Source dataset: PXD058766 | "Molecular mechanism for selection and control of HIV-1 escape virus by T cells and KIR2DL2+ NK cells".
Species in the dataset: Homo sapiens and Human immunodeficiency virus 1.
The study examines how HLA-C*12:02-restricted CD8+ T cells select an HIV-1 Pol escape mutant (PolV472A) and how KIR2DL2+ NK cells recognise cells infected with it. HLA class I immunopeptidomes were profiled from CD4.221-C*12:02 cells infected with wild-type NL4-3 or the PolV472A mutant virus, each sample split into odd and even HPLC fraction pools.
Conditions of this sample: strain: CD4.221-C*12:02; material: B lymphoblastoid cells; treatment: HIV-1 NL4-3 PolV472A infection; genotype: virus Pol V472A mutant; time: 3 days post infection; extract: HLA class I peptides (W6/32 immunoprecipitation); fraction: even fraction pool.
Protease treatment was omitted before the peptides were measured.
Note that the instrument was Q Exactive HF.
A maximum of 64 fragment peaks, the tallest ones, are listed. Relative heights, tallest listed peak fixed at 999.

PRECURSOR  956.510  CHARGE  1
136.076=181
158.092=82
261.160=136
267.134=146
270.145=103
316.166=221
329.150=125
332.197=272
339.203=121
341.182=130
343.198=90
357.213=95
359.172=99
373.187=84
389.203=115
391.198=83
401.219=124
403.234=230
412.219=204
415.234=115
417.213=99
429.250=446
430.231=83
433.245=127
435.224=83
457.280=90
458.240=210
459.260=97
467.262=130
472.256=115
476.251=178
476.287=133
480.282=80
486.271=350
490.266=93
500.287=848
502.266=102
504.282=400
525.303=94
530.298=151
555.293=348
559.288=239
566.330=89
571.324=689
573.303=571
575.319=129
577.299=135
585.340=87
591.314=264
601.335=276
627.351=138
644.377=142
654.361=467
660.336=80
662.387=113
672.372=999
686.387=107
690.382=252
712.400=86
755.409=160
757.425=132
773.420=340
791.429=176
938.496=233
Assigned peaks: b2 261.160; y2 267.134; b3 332.197; int. LAAT 357.213; int. TSVT 389.203; b4 403.234; y4-H2O 435.224; a5 476.287; b5-H2O 486.271; b5 504.282; b6-H2O 573.303; b6 591.314; a7 662.387; b7-H2O 672.372; b7 690.382; b8-H2O 773.420; b8 791.429; precursor-H2O 938.496
Sequence: FLAATSVTF (secure, 99%)
Theoretical neutral mass: 955.5015 Da
Matched intensity: 38%
Cleavages seen: 7 of 8
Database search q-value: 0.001
Neutral mass: 955.503 Da
Residues whose order the peaks leave open: F1-L2